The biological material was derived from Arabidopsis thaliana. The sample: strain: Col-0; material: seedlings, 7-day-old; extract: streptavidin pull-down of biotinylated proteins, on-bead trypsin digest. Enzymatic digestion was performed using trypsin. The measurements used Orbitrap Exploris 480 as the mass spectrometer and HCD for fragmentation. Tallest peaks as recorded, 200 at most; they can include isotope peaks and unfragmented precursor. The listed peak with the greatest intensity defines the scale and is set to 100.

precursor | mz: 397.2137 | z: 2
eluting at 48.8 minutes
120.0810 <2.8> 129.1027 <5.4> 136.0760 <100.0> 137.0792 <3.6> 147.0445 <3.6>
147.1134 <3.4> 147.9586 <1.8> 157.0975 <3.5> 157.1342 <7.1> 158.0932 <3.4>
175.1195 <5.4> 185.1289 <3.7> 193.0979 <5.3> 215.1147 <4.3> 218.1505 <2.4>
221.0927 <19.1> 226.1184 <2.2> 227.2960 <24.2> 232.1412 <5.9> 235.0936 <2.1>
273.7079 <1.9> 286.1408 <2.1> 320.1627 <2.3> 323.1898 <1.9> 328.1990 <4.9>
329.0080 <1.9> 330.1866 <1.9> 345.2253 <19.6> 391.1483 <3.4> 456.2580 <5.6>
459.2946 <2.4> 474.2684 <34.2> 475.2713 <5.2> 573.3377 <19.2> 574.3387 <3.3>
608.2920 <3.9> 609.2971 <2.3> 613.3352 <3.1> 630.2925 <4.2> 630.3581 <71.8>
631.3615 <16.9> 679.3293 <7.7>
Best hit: YGDIVAR [probable]
Elemental formula: C35H56N10O11 | Calculated monoisotopic mass: 792.4130 Da | Precursor error: -0.2 ppm | Intensity explained: 65% | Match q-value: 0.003
Peak identities: 136.0760 (imm(Y)), 630.3581 (y6), 345.2253 (y3), 573.3377 (y5), 221.0927 (b2), 631.3615 (y6 iso1), 175.1195 (y1), 193.0979 (a2), 328.1990 (y3-17), 137.0792 (imm(Y) iso1), 158.0932 (y1-17), 574.3387 (y5 iso1), 613.3352 (y6-17), 286.1408 (int(GDI))